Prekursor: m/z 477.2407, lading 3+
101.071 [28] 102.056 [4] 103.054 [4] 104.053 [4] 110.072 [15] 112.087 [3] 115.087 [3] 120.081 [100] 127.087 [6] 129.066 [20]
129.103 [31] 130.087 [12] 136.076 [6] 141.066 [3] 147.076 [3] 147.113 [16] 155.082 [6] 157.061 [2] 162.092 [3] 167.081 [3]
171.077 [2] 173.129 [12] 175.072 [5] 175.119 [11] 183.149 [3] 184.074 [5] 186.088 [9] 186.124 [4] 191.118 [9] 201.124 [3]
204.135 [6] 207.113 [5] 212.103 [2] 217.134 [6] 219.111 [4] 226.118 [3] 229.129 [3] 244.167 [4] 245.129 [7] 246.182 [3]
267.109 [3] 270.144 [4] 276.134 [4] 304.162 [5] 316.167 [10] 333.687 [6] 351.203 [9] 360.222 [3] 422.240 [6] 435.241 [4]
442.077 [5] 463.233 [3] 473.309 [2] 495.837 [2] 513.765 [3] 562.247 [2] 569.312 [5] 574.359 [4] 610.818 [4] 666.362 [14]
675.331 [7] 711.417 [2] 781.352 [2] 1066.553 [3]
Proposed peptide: GAGAFADEHTINVK (99%)
Mods: none
Molecular formula: C62H96N18O21
Calculated mass: 1428.6997 Da
Mass error: +0.4 ppm
Cleavages seen: 9 of 13
From protein: Dihydrolipoyl dehydrogenase (NCU02407, Q7S477)
Protein positions: 149-162
Measured neutral mass: 1428.700 Da
Order not shown by the fragments: G1-A2, A4-F5, A6-E8
Ion assignments: {"a2": 101.071, "immonium E": 102.056, "immonium H": 110.072, "immonium F": 120.081, "b2": 129.066, "y1-H2O": 129.103, "y1-NH3": 130.087, "y1": 147.113, "b3": 186.088, "int AF-CO": 191.118, "int AF": 219.111, "y2": 246.182, "int EH": 267.109, "int GAF": 276.134, "y3": 360.222, "y4": 473.309, "y9++": 513.765, "y5": 574.359, "y6": 711.417}

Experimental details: Organism: Neurospora crassa. The enzyme used for digestion was trypsin. What were the spectra measured on? Q Exactive.